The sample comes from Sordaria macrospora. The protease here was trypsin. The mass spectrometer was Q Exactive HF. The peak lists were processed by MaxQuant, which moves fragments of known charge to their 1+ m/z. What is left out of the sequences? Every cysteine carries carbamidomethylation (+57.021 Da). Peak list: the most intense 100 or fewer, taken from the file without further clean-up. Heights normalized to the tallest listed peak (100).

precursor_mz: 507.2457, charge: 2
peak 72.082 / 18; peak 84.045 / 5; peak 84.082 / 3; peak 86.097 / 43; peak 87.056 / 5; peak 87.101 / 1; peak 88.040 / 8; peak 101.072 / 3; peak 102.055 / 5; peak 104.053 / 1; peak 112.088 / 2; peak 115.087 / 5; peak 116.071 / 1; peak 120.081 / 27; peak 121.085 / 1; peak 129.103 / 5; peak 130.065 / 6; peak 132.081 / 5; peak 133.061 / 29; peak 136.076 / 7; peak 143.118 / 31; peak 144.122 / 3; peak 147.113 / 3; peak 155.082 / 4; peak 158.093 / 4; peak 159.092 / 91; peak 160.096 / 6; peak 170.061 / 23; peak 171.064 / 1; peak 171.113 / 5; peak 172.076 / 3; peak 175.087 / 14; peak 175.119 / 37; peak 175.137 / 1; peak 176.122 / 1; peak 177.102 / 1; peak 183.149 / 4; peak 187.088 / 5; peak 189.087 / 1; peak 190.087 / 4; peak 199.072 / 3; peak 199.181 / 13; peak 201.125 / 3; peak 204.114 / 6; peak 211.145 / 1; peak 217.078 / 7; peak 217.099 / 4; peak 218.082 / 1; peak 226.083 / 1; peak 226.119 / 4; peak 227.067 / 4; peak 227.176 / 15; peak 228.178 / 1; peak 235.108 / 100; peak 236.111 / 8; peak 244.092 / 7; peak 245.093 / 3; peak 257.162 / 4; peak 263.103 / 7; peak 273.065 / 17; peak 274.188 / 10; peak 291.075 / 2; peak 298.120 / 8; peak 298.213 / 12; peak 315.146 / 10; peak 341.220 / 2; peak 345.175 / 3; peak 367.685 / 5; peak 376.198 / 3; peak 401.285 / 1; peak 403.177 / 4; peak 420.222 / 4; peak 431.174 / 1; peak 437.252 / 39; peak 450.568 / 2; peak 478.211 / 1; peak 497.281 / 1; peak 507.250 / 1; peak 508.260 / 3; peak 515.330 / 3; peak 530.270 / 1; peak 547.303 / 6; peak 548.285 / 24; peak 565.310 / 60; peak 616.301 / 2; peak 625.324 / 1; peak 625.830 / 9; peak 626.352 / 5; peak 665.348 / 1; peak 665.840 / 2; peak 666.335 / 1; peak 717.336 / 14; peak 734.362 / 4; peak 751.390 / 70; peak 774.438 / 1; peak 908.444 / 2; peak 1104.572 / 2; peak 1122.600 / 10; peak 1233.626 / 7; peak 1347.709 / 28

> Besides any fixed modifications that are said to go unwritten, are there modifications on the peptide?
Modifications to report: none.

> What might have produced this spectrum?
DFWQYVR (prob. 99%)

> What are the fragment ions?
175.119: y1 | 274.188: y2 | 437.252: y3 | 565.310: y4 | 751.390: y5 | 376.198: y5(2+) | 263.103: b2 | 158.093: y1-17 | 257.162: y2-17 | 420.222: y3-17 | 547.303: y4-18 | 548.285: y4-17 | 734.362: y5-17 | 367.685: y5-17(2+) | 431.174: b3-18 | 88.040: a1 | 235.108: a2 | 507.250: parent(2+) | 315.146: WQ internal | 478.211: WQY internal | 72.082: V immonium | 84.045: Q-17 immonium | 101.072: Q immonium | 112.088: R-17 immonium | 120.081: F immonium | 136.076: Y immonium | 159.092: W immonium | 121.085: F immonium M+1 | 160.096: W immonium M+1 | 176.122: y1 M+1 | 236.111: a2 M+1

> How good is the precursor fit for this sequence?
Referenced to the computed m/z of 507.2456, the error is +0.2 ppm.

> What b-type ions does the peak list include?
b2.

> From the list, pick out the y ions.
y1, y2, y3, y4 and y5.

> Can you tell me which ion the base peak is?
m/z 235.108 represents a2, namely the first 2 residues (DF), charge 1+, minus CO.